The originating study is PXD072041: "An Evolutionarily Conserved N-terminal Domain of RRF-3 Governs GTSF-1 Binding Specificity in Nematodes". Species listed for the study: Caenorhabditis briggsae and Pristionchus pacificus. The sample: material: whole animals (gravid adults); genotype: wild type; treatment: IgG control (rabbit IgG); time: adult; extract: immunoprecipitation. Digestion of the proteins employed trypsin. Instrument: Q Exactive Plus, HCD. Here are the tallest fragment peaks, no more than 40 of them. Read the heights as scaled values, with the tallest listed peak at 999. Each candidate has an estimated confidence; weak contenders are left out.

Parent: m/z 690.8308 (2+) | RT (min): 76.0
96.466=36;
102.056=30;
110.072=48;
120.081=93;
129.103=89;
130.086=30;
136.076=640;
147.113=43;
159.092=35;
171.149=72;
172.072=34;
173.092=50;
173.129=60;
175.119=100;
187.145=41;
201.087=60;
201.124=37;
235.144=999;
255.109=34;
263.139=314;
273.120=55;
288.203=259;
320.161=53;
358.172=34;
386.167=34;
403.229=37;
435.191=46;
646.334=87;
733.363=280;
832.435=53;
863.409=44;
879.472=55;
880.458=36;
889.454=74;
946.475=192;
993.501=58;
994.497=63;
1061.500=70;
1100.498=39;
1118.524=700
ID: YVGDGGVSGWDLR
Conf.: 0.99
Chemical formula: C61H89N17O20 | Theoretical neutral mass: 1379.6470 Da | Precursor mass error: +0.0 ppm | Bond coverage: 10 of 12 | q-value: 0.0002 | Taxon: Pristionchus pacificus | Stretches of unproven order: Y1-V2, G9-W10
Peak annotations:
ion	m/z
y1	175.119
y2	288.203
y3	403.229
y5	646.334
y6	733.363
y7	832.435
y8	889.454
y9	946.475
y10	1061.500
y11	1118.524
b2	263.139
b3	320.161
b4	435.191
a2	235.144
imm(Y)	136.076
imm(W)	159.092